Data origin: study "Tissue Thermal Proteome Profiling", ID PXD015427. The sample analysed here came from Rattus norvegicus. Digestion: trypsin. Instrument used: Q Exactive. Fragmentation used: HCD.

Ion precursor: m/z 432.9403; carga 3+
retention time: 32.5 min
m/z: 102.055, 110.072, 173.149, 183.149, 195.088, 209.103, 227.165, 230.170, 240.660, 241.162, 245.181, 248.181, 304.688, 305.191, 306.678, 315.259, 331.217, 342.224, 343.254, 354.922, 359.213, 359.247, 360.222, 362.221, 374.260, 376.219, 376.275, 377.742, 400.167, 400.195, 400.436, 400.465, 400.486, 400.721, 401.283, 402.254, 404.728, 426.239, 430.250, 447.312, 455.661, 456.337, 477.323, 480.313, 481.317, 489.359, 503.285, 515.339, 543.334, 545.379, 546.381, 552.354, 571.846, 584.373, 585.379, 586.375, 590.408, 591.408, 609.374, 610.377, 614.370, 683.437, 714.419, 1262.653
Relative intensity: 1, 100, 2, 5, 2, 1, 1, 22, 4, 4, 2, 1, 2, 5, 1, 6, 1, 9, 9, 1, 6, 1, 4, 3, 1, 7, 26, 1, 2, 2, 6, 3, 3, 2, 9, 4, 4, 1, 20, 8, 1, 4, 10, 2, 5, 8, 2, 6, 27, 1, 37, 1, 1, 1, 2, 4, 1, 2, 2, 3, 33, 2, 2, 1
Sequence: (+229.16)-Q(+0.98)ALAHGLK(+229.16) (99%)
Calculated mass: 1295.7967 Da; Precursor error: +1.8 ppm; Backbone bonds with an ion: 7 of 7; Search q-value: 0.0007; From protein: Aconitate hydratase, mitochondrial (Aco2, Q9ER34); Residues: 402-409; Measured neutral mass: 1295.799 Da
Peak labels:
mz,ion
110.072,immonium H
546.381,y3
614.370,b4
543.334,b3
376.275,y1
230.170,cleaved tag
430.250,b2
342.224,y4^2
489.359,y2
376.219,b5^2
515.339,a3
359.213,b1
586.375,a4
404.728,b6^2
402.254,a2
245.181,y2^2
683.437,y4
195.088,HG internal
209.103,AH internal
377.742,y5^2
359.247,y1-NH3
331.217,a1